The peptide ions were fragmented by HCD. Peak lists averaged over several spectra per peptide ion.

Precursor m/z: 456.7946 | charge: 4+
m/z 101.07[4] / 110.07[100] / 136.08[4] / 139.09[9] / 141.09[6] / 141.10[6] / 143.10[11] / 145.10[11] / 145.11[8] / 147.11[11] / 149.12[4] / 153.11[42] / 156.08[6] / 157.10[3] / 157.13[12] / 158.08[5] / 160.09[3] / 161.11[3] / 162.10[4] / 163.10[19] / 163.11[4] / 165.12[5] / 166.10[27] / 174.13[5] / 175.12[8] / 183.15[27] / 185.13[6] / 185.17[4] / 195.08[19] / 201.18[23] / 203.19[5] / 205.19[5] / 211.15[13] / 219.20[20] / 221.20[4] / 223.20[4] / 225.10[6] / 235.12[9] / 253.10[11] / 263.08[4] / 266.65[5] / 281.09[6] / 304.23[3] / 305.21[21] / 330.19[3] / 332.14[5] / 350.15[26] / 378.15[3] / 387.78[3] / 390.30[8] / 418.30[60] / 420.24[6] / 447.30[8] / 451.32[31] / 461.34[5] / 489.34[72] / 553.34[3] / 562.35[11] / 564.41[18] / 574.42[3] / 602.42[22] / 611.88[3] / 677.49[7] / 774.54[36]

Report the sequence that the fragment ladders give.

Neutral mass 1823.149 Da (precursor m/z 456.7946, 4+).

y series, C-terminal end first, starting from the mass of water plus a proton (19.018):
y1 451.32: +432.30 = K(+304.21)
y2 564.41: +113.09 = L/I
y3 677.49: +113.08 = L/I
y4 774.54: +97.05 = P
Difference between MH+ and the last y ion: 1049.62 = a gap, not read here

Take a proton (1.007) as the start and read the b series from the N-terminus:
b1 418.30: +417.29 = L/I with the terminal +304.21
b2 489.34: +71.04 = A
b3 602.42: +113.08 = L/I

Between the cleavages of b 602.42 and y 774.54, by the precursor mass: 448.20 = a gap, not read here

Sequence with mass gaps: (itraq8)-LAL[448.20]PLLK(itraq8). Any L could be I.

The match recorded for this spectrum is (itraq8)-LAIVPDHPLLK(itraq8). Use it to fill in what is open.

- VPDH: calculated 448.207, observed 448.20
The peptide's calculated mass is 1823.149 Da.

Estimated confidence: firm
Interpreted peaks: 110.07 (imm(H)) | 489.34 (b2) | 418.30 (b1) | 774.54 (y4) | 451.32 (y1) | 183.15 (internal PL-28) | 350.15 (internal PDH) | 602.42 (b3) | 305.21 (intact tag) | 564.41 (y2) | 211.15 (internal PL) | 157.13 (internal AI-28) | 253.10 (internal DH) | 562.35 (y7^2+) | 235.12 (internal HP) | 390.30 (a1) | 677.49 (y3) | 185.13 (internal AI) | 225.10 (internal DH-28) | 461.34 (a2) | 553.34 (y7-18^2+) | 574.42 (a3) | 611.88 (y8^2+) | 387.78 (y4^2+)